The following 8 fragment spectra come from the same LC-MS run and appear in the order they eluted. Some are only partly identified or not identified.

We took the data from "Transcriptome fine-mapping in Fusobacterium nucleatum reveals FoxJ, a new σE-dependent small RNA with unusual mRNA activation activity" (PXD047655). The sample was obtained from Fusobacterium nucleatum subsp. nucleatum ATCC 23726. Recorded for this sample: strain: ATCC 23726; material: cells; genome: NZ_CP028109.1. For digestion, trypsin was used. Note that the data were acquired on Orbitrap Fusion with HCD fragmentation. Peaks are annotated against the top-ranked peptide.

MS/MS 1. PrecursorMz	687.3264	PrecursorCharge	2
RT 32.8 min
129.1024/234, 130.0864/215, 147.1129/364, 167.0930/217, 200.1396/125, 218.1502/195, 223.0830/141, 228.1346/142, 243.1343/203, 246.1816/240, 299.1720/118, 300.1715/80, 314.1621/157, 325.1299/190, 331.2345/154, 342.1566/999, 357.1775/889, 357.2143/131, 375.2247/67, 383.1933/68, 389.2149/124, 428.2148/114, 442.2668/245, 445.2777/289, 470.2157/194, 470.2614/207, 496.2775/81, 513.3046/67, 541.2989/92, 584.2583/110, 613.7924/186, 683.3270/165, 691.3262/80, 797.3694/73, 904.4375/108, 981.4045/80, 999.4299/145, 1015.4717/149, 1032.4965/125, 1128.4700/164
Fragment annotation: 147.1129 is y1 +K, 246.1816 is y2 +V, 375.2247 is y3 +E, 691.3262 is y6 +NSD, 904.4375 is y8 +NV, 1032.4965 is y9 +Q, 613.7924 is y10^2 +H(+57.02), 342.1566 is b2 +FH(+57.02), 470.2157 is b3 +Q, 584.2583 is b4 +N, 683.3270 is b5 +V, 797.3694 is b6 +N, 999.4299 is b8 +SD, 1128.4700 is b9 +E, 129.1024 is y1-H2O, 130.0864 is y1-NH3, 357.2143 is y3-H2O, 1015.4717 is y9-NH3, 314.1621 is a2
Peptide: FH(+57.02)QNVNSDEVK - more likely than not

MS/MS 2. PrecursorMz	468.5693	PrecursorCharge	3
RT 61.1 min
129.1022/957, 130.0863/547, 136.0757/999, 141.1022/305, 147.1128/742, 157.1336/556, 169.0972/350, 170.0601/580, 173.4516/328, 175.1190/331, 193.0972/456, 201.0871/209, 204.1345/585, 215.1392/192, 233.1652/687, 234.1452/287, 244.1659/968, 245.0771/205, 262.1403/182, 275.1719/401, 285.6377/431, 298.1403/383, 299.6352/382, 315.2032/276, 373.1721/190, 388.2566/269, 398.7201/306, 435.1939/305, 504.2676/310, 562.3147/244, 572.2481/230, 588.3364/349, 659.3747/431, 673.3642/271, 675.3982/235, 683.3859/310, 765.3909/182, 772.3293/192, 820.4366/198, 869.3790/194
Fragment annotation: 147.1128 is y1 +K, 204.1345 is y2 +G, 275.1719 is y3 +A, 388.2566 is y4 +L, 588.3364 is y6 +AE, 659.3747 is y7 +A, 398.7201 is y8^2 +H, 373.1721 is b6^2, 129.1022 is y1-H2O, 130.0863 is y1-NH3, 298.1403 is int. PAE, 136.0757 is Imm-Y
Peptide: FPAEYHAAELAGK - almost certain

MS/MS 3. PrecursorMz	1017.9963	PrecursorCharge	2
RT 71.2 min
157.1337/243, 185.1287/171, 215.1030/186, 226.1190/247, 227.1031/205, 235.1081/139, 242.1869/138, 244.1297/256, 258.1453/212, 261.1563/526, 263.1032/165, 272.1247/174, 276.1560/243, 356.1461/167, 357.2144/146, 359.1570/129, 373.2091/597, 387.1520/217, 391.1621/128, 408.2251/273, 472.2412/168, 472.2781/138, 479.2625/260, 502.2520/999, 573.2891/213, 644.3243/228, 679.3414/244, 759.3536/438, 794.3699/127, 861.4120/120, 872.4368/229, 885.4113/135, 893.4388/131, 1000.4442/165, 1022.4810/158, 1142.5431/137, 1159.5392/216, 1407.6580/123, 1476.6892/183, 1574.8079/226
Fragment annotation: 261.1563 is y2 +NK, 408.2251 is y3 +F, 479.2625 is y4 +A, 679.3414 is y6 +AE, 794.3699 is y7 +D, 893.4388 is y8 +V, 1022.4810 is y9 +E, 1159.5392 is y10 +H, 1407.6580 is y12 +TF, 242.1869 is b2 +LK, 357.2144 is b3 +D, 472.2412 is b4 +N(+0.98), 1142.5431 is b10, 244.1297 is y2-NH3, 258.1453 is int. GVT, 272.1247 is int. N(+0.98)GV, 359.1570 is int. KDN(+0.98), 387.1520 is int. DN(+0.98)GV
Peptide: LKDN(+0.98)GVTFHEVDAEAFNK - almost certain

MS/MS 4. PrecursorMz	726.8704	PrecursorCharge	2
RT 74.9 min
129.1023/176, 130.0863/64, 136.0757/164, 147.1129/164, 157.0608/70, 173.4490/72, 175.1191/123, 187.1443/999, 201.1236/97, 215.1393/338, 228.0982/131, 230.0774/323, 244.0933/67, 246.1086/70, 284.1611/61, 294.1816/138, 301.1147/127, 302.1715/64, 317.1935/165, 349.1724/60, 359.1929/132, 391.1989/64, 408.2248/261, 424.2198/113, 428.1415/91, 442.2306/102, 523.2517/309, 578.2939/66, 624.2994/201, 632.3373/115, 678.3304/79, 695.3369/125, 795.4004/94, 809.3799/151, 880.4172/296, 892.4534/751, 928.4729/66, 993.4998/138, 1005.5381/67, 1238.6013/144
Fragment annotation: 147.1129 is y1 +K, 294.1816 is y2 +F, 408.2248 is y3 +N, 523.2517 is y4 +N(+0.98), 624.2994 is y5 +T, 695.3369 is y6 +A, 809.3799 is y7 +N, 880.4172 is y8 +A, 993.4998 is y9 +I, 1238.6013 is y12 +SSA, 215.1393 is b2 +TL, 302.1715 is b3 +S, 129.1023 is y1-H2O, 130.0863 is y1-NH3, 391.1989 is y3-NH3, 284.1611 is b3-H2O, 442.2306 is b5-H2O, 187.1443 is a2, 201.1236 is int. LS, 228.0982 is int. SSA-H2O, 230.0774 is int. N(+0.98)N, 246.1086 is int. SSA, 359.1929 is int. LSSA
Peptide: TLSSAIANATN(+0.98)NFK - highly likely

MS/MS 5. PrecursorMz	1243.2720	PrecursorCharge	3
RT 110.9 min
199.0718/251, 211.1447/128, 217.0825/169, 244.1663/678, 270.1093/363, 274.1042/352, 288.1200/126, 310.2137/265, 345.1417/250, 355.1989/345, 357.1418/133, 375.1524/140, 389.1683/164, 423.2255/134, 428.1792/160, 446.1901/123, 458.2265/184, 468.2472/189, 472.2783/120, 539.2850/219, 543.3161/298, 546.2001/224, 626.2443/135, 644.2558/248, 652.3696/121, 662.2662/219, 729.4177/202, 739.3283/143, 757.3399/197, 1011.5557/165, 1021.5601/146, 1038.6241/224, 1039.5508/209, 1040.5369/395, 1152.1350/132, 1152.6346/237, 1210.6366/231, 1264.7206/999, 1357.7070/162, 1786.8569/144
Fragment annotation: none made
Peptide: no reliable match

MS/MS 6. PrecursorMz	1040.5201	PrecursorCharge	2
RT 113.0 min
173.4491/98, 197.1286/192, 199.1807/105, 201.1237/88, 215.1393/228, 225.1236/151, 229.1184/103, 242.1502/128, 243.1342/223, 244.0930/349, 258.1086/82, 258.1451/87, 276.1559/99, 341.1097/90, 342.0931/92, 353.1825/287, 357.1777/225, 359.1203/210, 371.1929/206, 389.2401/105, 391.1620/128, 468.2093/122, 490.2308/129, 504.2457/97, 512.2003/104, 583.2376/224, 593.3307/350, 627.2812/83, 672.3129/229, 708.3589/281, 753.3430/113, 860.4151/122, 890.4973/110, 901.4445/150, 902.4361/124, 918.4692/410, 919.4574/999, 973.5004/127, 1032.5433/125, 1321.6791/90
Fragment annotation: 276.1559 is y2 +EK, 389.2401 is y3 +L, 593.3307 is y5 +GF, 708.3589 is y6 +N(+0.98), 919.4574 is y8 +PN, 1032.5433 is y9 +I, 243.1342 is b2 +EL, 371.1929 is b3 +Q, 258.1451 is y2-H2O, 901.4445 is y8-H2O, 225.1236 is b2-H2O, 353.1825 is b3-H2O, 468.2093 is b4-H2O, 583.2376 is b5-H2O, 753.3430 is b7-H2O, 215.1393 is a2, 201.1237 is int. DL-CO, 229.1184 is int. DL, 242.1502 is int. LQ, 244.0930 is int. QD, 357.1777 is int. LQD, 359.1203 is int. QDD
Peptide: ELQDDLGLYIPNN(+0.98)GFLEK selected as M+1 - highly likely

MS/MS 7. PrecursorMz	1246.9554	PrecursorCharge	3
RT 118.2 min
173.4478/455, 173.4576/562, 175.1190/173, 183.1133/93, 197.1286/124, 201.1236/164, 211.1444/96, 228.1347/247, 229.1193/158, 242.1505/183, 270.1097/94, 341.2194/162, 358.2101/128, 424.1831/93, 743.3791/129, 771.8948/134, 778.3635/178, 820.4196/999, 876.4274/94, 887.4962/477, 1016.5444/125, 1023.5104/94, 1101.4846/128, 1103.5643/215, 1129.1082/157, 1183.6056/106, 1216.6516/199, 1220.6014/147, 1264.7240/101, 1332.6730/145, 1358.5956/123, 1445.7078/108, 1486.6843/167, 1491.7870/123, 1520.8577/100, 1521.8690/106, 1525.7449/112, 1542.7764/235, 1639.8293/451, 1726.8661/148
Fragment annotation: 175.1190 is y1 +R, 887.4962 is y8, 1016.5444 is y9 +E, 1103.5643 is y10 +S, 1216.6516 is y11 +I, 1445.7078 is y14 +GGD, 1542.7764 is y15 +P, 771.8948 is y15^2, 1639.8293 is y16 +P, 820.4196 is y16^2, 1726.8661 is y17 +S, 242.1505 is b3 +AGL, 341.2194 is b4 +V, 743.3791 is b7 +EC(+57.02)L, 1101.4846 is b11, 1358.5956 is b14 +EGA, 1525.7449 is y15-NH3, 183.1133 is int. TV-H2O, 197.1286 is int. PV, 201.1236 is int. TV, 228.1347 is int. GAV, 229.1193 is int. VE, 424.1831 is int. PPGGD
Peptide: AGLVEC(+57.02)LGN(+0.98)GEEGALTVIGAVSPPGGDISEPVSQSTLR selected as M+1 - highly likely

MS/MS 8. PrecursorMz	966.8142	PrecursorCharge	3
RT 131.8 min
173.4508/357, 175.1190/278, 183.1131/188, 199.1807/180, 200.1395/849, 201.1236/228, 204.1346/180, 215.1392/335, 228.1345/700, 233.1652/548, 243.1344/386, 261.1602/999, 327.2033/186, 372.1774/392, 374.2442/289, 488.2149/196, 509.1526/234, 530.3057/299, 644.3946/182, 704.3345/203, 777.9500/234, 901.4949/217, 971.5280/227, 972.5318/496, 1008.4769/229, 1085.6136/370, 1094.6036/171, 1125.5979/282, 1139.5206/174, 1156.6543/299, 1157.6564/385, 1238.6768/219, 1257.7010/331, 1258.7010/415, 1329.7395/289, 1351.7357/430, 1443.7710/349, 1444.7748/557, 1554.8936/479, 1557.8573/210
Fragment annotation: 1008.4769 is y8, 1139.5206 is y9 +M, 243.1344 is b2 +EL, 215.1392 is a2
Peptide: ELIDNTIVGEVVITDM(+15.99)MNNENNYLK selected as M+1 - about even